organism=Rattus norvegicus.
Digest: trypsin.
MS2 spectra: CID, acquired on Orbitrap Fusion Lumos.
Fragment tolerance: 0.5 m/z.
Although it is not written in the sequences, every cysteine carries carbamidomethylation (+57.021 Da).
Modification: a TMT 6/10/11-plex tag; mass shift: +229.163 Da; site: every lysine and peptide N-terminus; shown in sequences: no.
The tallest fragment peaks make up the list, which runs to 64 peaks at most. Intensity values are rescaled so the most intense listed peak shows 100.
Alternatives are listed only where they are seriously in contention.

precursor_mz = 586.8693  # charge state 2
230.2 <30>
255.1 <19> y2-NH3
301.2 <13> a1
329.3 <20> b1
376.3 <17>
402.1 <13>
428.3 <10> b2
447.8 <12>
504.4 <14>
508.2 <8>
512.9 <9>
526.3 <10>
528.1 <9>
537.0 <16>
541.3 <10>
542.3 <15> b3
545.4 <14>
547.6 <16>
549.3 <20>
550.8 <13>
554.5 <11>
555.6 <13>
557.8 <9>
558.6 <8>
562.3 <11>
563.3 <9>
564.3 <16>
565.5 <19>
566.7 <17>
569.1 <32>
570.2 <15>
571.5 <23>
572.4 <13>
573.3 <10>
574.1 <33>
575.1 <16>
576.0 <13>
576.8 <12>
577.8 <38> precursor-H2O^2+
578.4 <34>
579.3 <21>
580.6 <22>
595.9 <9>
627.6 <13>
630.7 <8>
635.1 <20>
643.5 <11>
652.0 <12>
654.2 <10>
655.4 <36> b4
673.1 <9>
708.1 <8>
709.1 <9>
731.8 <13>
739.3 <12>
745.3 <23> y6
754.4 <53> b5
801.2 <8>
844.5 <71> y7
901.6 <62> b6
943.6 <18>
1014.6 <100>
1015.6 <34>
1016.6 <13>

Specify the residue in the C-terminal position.
R = arginine.

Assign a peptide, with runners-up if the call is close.
VVNLVFPR, probability 99%

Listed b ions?
b1, b2, b3, b4, b5 and b6.

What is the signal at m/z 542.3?
m/z 542.3 is b3: the first 3 residues (VVN), charge 1+.

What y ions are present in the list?
y6 and y7.

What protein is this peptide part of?
Transmembrane glycoprotein NMB (Gpnmb, Q6P7C7), residues 97 to 104.